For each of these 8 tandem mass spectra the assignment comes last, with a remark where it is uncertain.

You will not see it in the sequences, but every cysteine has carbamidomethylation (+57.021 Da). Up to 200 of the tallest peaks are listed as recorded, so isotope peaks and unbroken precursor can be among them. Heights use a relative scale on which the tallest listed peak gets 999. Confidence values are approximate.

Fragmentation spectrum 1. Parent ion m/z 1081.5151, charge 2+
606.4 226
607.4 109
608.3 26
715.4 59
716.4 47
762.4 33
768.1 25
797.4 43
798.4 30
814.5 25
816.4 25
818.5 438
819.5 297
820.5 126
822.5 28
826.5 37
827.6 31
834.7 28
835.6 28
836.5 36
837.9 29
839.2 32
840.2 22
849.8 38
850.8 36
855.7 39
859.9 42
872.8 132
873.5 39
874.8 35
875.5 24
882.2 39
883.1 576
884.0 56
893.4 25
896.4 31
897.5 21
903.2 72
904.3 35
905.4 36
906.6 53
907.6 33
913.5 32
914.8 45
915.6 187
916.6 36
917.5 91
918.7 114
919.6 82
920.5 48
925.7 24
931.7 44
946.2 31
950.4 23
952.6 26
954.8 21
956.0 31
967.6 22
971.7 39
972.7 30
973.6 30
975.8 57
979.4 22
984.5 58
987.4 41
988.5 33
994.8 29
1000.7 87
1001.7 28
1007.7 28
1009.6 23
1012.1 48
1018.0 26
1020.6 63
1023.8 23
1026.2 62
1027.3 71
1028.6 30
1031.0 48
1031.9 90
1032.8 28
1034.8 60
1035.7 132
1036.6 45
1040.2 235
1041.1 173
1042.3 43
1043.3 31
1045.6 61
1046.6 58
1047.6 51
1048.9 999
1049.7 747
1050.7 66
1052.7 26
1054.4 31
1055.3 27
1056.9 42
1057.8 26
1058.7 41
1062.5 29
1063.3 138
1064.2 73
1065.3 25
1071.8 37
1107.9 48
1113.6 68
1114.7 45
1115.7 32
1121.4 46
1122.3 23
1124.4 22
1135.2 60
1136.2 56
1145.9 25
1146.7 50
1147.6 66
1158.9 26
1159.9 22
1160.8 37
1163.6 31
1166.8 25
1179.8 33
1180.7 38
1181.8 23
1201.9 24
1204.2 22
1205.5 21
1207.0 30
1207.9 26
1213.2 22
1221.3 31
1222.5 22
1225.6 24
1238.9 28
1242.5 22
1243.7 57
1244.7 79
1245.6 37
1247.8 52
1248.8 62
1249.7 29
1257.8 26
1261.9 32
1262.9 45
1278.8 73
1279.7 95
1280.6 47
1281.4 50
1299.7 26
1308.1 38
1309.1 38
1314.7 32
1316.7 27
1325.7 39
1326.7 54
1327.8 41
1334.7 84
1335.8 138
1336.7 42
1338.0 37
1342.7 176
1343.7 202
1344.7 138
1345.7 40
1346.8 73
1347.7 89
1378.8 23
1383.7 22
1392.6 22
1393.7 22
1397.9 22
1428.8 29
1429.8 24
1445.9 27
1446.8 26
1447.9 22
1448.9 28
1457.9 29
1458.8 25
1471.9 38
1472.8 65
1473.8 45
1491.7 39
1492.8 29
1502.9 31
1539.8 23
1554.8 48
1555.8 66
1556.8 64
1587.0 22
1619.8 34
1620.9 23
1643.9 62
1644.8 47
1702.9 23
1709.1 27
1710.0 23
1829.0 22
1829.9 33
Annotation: y7 = 818.5 | y7 iso1 = 819.5 | y5 = 606.4 | b12 = 1342.7 | y5 iso1 = 607.4 | y8 = 917.5 | y12 = 1334.7 | y9 = 1045.6 | b11 = 1243.7 | b14 = 1554.8 | b8 = 913.5 | b8-NH3 = 896.4 | y12-H2O = 1316.7 | b11-H2O = 1225.6 | b8-NH3 iso1 = 897.5
Top candidate: M[+15.9949]AIWGNHSTTQVPDFVNAR isolated at M+2 - more likely than not, 80% or M[+15.9949]AIWGNHSTTQ[+0.9840]VPDFVNAR isolated at M+1 - less likely, 5%
Either deamidation, or the instrument picked a heavier isotope.
Precursor neutral mass: 2161.016 Da (M+2 peak)

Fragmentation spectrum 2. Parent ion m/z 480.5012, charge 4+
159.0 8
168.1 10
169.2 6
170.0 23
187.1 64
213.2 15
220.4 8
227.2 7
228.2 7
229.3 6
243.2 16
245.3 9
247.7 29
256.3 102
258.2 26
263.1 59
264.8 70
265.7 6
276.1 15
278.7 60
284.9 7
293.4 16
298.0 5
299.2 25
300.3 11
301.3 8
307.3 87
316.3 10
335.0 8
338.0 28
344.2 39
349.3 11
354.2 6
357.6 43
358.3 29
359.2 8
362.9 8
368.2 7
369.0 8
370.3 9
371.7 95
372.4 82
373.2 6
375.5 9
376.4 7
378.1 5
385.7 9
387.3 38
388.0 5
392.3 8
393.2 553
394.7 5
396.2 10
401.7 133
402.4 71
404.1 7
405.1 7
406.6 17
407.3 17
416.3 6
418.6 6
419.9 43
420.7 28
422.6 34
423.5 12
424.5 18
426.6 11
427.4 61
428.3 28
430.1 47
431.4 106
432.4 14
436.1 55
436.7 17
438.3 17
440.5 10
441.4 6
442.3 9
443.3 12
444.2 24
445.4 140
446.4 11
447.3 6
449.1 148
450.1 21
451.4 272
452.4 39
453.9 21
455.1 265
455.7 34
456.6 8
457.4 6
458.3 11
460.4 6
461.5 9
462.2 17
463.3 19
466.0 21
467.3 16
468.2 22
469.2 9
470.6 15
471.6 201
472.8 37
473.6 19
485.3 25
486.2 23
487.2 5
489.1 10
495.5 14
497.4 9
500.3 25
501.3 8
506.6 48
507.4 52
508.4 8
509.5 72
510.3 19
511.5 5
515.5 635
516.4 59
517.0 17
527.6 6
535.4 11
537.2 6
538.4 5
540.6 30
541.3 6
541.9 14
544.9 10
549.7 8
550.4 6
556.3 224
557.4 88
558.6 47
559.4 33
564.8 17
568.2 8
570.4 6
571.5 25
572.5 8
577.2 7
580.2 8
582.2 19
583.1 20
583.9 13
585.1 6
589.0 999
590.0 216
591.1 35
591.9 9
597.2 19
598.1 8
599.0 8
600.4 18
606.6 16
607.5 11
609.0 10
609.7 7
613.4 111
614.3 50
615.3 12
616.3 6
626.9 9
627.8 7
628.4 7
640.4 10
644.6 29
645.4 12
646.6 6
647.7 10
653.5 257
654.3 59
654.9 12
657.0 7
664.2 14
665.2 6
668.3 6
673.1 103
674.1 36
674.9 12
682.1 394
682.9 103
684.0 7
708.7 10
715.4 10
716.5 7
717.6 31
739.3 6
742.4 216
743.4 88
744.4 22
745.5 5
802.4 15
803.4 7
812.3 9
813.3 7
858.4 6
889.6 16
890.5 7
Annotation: y9(2+) = 589.0 | y8(2+) = 515.5 | y9(3+) = 393.2 | y11(2+) = 682.1 | y7(2+) = 451.4 | y11(3+) = 455.1 | y10(2+) = 653.5 | b5 = 556.3 | b7 = 742.4 | b8(2+) = 445.4 | y6(2+) = 401.7 | b6 = 613.4 | y11-H2O(2+) = 673.1 | b7(2+) = 371.7 | b7 iso1 = 743.4 | b5 iso1 = 557.4 | b6(2+) = 307.3 | b6 iso1 = 614.3 | b3 = 299.2 | b4 = 485.3
Top candidate: KGIWAGEFQVPSEWRK isolated at M+1 - almost certain, 99%
Modified residues: none | Precursor neutral mass: 1917.976 Da (M+1 peak) | Residues whose order the peaks leave open: K1-I3, P11-K16

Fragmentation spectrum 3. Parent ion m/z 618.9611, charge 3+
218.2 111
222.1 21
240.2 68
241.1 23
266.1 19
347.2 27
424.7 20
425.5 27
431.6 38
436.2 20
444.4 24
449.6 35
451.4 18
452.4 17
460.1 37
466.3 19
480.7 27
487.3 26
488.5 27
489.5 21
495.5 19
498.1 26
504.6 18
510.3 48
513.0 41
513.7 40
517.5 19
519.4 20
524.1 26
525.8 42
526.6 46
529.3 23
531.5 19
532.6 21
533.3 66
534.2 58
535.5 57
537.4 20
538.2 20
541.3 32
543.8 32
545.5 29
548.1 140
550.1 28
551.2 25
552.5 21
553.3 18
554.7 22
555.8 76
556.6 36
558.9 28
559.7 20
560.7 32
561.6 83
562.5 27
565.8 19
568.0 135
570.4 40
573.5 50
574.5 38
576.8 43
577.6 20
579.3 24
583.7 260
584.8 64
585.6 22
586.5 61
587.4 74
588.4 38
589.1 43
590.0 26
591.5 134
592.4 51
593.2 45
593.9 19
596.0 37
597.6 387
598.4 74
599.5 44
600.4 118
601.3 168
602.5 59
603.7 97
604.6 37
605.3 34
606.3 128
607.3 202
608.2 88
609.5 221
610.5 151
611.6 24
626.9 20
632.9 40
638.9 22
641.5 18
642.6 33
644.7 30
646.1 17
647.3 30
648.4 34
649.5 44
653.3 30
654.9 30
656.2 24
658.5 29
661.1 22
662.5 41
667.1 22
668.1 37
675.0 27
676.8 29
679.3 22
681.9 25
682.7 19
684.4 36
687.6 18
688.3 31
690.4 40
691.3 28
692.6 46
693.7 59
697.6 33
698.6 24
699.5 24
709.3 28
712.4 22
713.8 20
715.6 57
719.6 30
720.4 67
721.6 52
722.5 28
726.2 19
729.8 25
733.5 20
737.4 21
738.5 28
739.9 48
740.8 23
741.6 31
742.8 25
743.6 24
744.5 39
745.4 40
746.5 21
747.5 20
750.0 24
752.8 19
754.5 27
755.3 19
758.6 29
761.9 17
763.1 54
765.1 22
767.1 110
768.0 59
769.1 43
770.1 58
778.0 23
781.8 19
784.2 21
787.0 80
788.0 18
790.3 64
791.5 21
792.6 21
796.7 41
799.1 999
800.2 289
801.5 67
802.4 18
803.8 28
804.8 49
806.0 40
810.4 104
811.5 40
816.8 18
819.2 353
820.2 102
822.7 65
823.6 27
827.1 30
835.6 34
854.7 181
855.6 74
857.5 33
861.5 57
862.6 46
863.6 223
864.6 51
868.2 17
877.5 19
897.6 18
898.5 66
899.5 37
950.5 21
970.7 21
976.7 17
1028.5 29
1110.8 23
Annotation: y13(2+) = 799.1 | b13(2+) = 819.2 | y14(2+) = 863.6 | b14(2+) or y14-H2O(2+) = 854.7 | b9(2+) = 568.0 | y2 = 218.2 | y6 = 720.4 | b6 = 744.5 | y3 = 347.2 | y8 = 950.5
Top candidate: KEPNFKCDDM[+15.9949]IIEAK isolated at M+1 - almost certain, 99%
Modified residues: oxidation on M10 | Precursor neutral mass: 1853.861 Da (M+1 peak) | Residues whose order the peaks leave open: P3-K6, M10-I12, A14-K15

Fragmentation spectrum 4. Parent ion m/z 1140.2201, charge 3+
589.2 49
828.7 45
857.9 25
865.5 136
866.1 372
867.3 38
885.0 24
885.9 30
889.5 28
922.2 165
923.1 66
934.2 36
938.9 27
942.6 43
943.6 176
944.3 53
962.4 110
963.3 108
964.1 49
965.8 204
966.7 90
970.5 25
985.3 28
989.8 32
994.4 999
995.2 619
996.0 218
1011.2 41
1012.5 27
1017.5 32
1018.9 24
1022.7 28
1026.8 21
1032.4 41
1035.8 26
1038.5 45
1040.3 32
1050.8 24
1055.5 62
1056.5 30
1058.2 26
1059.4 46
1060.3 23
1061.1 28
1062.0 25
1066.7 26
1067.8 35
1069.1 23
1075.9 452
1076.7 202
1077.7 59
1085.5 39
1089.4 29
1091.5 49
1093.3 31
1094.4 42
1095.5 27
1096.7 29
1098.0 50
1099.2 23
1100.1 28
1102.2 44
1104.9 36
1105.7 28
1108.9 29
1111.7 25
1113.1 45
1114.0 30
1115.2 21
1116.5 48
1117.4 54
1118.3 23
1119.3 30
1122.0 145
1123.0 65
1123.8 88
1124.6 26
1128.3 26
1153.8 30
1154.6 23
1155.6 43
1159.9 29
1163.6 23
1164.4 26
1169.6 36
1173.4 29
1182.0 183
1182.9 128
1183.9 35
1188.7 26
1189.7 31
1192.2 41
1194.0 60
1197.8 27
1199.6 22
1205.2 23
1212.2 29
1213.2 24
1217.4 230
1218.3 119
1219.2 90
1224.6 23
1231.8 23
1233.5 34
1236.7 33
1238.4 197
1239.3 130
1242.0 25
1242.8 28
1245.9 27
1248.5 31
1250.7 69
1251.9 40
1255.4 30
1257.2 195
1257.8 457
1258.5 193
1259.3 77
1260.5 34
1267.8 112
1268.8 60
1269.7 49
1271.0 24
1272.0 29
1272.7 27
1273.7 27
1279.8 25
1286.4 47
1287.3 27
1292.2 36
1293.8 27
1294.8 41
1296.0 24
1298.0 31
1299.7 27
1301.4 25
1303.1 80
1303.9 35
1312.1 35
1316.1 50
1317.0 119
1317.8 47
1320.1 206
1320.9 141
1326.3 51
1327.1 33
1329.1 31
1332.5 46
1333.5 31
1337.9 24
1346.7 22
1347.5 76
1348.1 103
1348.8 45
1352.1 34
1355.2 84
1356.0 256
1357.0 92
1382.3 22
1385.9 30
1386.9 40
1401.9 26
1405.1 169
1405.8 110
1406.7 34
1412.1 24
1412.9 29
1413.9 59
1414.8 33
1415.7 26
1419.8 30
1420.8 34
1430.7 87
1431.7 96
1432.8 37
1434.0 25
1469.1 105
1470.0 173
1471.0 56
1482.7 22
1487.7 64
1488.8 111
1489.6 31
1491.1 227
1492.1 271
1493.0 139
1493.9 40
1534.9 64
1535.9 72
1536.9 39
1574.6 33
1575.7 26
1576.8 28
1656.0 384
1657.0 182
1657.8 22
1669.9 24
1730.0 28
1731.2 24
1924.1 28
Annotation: y18(2+) = 994.4 | y19(2+) = 1075.9 | y23(2+) = 1320.1 | y17(2+) = 965.8 | y22(2+) = 1238.4 | y21(2+) = 1182.0 | b17(2+) = 943.6 | y25(2+) = 1405.1 | y16(2+) = 922.2 | y15(2+) = 865.5 | b11 = 1267.8 | y26(2+) = 1469.1 | b12 iso1 = 1431.7 | b12 = 1430.7 | y24(2+) = 1355.2 | b13 = 1487.7 | b9 = 1055.5 | b11 iso1 = 1268.8 | b14 = 1574.6 | b9 iso1 = 1056.5 | y7 = 889.5 | b14 iso1 = 1575.7
Top candidate: SNM[+15.9949]MEVAYLVLYGSLPTQSQLSVFHEAVMR isolated at M+2 - less likely, 30% or SNM[+15.9949]MEVAYLVLYGSLPTQ[+0.9840]SQLSVFHEAVMR isolated at M+1 - less likely, 25% or SNM[+15.9949]MEVAYLVLYGSLPTQSQ[+0.9840]LSVFHEAVMR isolated at M+1 - less likely, 20% or SNMM[+15.9949]EVAYLVLYGSLPTQSQLSVFHEAVMR isolated at M+2 - less likely, 15%
Precursor neutral mass: 3417.638 Da (M+2 peak)

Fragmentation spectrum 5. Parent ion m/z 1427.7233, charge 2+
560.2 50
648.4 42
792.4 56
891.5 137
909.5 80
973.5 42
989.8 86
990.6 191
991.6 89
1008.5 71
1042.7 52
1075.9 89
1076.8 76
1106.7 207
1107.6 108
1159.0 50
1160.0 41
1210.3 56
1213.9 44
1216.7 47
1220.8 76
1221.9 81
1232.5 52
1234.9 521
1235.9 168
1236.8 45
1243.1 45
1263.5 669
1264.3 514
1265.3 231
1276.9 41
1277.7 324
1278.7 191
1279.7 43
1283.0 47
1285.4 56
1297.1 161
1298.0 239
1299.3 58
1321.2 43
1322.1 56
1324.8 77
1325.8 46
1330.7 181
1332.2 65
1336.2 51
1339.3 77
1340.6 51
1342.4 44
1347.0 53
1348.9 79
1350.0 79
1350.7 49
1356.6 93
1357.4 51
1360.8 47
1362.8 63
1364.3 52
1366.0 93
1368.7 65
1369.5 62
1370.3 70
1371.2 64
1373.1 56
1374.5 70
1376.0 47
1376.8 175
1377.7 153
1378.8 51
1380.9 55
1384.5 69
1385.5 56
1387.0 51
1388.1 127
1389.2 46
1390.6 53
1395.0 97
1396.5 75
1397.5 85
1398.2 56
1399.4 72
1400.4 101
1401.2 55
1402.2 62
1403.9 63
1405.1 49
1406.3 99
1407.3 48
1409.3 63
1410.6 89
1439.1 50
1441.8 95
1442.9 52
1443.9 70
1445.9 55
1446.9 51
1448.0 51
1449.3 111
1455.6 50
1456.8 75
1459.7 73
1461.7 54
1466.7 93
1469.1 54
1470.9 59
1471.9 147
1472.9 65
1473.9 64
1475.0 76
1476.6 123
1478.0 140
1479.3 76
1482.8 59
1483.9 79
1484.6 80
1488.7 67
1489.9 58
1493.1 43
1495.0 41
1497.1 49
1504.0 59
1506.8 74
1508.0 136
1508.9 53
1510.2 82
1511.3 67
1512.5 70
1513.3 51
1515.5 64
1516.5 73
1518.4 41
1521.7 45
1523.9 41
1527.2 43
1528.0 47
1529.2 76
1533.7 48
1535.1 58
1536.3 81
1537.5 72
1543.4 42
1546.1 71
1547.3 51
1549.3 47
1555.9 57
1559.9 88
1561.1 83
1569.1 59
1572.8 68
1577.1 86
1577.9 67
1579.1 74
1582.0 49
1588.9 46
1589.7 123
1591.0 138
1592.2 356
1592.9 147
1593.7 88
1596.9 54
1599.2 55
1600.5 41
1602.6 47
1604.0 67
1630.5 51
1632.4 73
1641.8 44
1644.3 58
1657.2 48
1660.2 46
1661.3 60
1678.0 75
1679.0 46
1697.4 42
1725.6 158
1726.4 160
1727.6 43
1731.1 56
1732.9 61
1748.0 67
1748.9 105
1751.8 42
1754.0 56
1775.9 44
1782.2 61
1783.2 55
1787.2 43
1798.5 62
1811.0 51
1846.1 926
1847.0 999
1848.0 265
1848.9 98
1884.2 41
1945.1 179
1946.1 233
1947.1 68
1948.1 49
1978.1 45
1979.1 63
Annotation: y17 iso1 = 1847.0 | y17 = 1846.1 | y11 = 1277.7 | y18 iso1 = 1946.1 | y9 = 1106.7 | b9-H2O = 990.6 | y11 iso1 = 1278.7 | y18 = 1945.1 | y12 = 1376.8 | y12 iso1 = 1377.7 | y13-H2O = 1471.9 | y14 = 1591.0 | b8-H2O = 891.5 | y9 iso1 = 1107.6 | y16 = 1748.9 | b15 = 1577.1 | b8 = 909.5 | y10 = 1220.8 | y15 = 1678.0 | b9 = 1008.5 | b17 = 1748.0 | b15 iso1 = 1577.9 | b7-H2O = 792.4 | y15 iso1 = 1679.0 | y5 = 648.4
Top candidate: TMVTVDYVVPASTLVGNPLTM[+15.9949]WSTVR isolated at M+1 - highly likely, 90%
Modified residues: oxidation on M21 | Precursor neutral mass: 2853.432 Da (M+1 peak) | Residues whose order the peaks leave open: T1-V8, T13-L14, P18-M21, W22-R26

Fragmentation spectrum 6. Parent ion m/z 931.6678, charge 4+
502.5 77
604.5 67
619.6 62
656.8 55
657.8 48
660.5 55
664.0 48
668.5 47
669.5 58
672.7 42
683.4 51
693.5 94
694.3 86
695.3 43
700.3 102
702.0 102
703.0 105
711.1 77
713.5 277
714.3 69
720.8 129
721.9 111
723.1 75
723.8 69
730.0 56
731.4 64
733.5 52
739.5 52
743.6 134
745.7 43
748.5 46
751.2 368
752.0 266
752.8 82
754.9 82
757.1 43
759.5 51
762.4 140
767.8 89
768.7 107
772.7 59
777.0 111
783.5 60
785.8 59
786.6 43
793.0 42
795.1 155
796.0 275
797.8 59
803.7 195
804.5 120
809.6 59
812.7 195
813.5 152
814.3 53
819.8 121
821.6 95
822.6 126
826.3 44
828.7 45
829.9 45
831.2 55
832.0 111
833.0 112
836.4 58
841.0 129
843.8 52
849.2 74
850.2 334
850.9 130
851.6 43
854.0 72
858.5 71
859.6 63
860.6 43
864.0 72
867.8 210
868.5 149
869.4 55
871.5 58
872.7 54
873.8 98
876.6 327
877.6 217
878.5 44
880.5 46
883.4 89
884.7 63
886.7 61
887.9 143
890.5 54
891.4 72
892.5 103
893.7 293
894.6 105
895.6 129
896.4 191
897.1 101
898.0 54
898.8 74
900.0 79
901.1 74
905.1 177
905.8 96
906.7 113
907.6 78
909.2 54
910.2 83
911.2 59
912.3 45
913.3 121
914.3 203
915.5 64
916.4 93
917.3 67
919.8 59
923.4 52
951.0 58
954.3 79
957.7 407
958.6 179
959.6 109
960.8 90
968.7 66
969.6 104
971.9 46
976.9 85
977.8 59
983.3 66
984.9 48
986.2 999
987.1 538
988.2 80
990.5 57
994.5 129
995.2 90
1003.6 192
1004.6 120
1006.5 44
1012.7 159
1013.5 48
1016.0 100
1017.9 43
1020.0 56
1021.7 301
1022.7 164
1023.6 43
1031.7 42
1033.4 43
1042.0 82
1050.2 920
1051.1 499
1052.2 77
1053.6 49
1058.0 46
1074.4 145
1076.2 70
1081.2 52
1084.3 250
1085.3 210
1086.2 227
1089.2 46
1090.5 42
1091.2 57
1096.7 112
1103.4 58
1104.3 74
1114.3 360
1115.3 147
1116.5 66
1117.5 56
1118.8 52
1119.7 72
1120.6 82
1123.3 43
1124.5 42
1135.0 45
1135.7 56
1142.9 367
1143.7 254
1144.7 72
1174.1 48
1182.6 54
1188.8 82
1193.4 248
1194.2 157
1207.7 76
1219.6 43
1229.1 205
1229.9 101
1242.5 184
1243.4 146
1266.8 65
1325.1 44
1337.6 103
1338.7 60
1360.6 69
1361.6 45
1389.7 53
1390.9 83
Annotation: y20(2+) = 986.2 | y22(2+) = 1050.2 | y19(2+) = 957.7 | y25(2+) = 1142.9 | y24(2+) = 1114.3 | y16(2+) = 850.2 | b20(2+) = 876.6 | y21(2+) = 1021.7 | y26(2+) = 1193.4 | y9 = 1003.6 | y10 = 1074.4 | y9 iso1 = 1004.6 | y8 = 906.7 | b23(2+) = 969.6 | y8 iso1 = 907.6
Top candidate: TGGSGHNGYTN[+0.9840]GYATGGAGAGGASGPAFHDAPPSEAHLPR isolated at M+1 - less likely, 30% or TGGSGHN[+0.9840]GYTNGYATGGAGAGGASGPAFHDAPPSEAHLPR isolated at M+1 - less likely, 30% or TGGSGHNGYTNGYATGGAGAGGASGPAFHDAPPSEAHLPR isolated at M+2 - less likely, 25%
Either deamidation, or the instrument picked a heavier isotope.
Precursor neutral mass: 3722.642 Da (M+1 peak)

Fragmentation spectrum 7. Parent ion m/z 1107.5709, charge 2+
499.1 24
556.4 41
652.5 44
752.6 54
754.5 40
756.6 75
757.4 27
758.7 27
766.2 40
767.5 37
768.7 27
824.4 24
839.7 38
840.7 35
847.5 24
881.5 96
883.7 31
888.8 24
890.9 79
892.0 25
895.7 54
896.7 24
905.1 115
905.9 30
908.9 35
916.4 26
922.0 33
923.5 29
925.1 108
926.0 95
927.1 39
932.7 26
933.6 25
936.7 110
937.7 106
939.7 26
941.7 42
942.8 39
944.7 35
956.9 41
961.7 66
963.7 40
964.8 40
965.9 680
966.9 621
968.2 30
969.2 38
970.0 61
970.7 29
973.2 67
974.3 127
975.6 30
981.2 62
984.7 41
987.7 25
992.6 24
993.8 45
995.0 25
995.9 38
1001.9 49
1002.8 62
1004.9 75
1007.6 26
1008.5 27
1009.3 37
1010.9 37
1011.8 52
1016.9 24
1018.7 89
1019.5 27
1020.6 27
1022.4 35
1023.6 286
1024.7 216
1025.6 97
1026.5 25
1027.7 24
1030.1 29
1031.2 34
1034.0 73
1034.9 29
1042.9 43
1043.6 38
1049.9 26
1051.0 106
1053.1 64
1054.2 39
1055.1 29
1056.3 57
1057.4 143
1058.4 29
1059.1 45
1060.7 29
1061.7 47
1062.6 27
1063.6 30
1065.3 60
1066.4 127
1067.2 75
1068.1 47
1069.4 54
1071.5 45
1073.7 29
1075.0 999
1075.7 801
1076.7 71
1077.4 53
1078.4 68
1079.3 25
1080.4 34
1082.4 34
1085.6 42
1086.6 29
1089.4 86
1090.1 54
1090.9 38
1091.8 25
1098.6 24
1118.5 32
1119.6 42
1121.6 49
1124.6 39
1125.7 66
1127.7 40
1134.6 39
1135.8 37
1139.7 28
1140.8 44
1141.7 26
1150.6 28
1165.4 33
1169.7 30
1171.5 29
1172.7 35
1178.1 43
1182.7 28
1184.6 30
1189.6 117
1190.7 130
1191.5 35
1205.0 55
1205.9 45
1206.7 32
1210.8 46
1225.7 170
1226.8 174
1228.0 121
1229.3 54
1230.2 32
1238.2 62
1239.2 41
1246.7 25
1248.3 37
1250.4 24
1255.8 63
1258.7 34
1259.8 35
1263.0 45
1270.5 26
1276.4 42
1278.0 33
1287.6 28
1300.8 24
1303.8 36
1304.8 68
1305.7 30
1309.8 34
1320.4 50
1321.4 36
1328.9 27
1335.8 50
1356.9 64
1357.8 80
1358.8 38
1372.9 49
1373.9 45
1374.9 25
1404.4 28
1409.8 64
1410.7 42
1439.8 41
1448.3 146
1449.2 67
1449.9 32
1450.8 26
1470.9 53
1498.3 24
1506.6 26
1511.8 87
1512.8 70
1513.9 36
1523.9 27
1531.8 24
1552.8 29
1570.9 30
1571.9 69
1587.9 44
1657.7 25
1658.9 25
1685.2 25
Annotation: y10 = 1023.6 | y10 iso1 = 1024.7 | y12 = 1225.7 | b11 = 1189.6 | y9 = 936.7 | y7 = 752.6 | y5 = 556.4
Top candidate: LPNGMITIM[+15.9949]SDSPSPVGPVRK isolated at M+2 - more likely than not, 65% or LPNGM[+15.9949]ITIMSDSPSPVGPVRK isolated at M+2 - less likely, 30%
Same sequence; the site is what is uncertain.
Precursor neutral mass: 2213.127 Da (M+2 peak)

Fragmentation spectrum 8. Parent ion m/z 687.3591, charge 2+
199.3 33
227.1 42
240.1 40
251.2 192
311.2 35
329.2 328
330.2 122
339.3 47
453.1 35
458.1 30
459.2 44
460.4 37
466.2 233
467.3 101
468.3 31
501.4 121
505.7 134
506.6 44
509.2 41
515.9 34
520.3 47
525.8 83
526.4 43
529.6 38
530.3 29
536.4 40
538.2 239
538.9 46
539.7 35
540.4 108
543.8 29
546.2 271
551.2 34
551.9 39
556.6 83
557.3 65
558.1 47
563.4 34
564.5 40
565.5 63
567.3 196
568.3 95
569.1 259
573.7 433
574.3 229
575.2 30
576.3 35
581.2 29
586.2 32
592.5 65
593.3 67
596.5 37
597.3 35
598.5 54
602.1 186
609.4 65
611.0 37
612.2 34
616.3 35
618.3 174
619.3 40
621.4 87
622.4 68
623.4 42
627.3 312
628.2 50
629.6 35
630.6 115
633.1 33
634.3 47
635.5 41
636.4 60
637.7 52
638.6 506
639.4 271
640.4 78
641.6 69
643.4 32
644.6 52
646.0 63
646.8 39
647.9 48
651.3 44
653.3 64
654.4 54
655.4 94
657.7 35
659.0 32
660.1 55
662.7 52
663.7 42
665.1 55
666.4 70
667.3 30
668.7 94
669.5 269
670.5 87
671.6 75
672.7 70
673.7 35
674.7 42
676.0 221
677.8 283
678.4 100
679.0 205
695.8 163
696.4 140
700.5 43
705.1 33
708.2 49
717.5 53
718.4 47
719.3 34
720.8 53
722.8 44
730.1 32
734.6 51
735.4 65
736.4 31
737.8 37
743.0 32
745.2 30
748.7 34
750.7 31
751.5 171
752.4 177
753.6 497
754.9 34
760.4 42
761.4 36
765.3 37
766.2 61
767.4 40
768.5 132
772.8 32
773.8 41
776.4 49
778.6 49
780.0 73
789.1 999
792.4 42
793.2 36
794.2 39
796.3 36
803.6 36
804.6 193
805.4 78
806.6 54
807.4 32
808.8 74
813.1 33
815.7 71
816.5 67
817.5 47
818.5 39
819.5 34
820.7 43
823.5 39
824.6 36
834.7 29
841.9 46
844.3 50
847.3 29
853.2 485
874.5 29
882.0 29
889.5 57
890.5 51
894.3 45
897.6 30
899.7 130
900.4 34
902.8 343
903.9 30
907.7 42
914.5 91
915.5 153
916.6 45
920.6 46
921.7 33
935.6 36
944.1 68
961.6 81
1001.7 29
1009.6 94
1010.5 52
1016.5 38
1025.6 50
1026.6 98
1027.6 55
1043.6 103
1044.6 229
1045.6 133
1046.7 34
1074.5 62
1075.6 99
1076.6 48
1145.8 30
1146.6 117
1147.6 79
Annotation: y6 = 638.6 | y10(2+) = 573.7 | y3 = 329.2 | y6 iso1 = 639.4 | y4 = 466.2 | y5 = 567.3 | y7 = 751.5 | b9 = 1043.6 | y5 iso1 = 568.3 | y8 = 914.5 | b5 = 621.4 | y9 = 1074.5 | b2 = 227.1
Top candidate: LLACYLATHPGR isolated at M+2 - almost certain, 99%
Modified residues: only the fixed ones | Precursor neutral mass: 1372.704 Da (M+2 peak) | Residues whose order the peaks leave open: P10-R12

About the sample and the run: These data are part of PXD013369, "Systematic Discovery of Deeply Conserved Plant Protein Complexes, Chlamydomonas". The sample was prepared from Chlamydomonas reinhardtii. Recorded for this sample: run type: fraction series; strain: UTEX 2337 (cell wall-less); material: whole cells; extract: nuclear extract (CelLytic PN kit); method: size exclusion fractionation (BioSep-SEC-s4000), Orbitrap Fusion; fraction: 34. The digest was prepared with trypsin. Fragment m/z values are accurate only to about 0.5.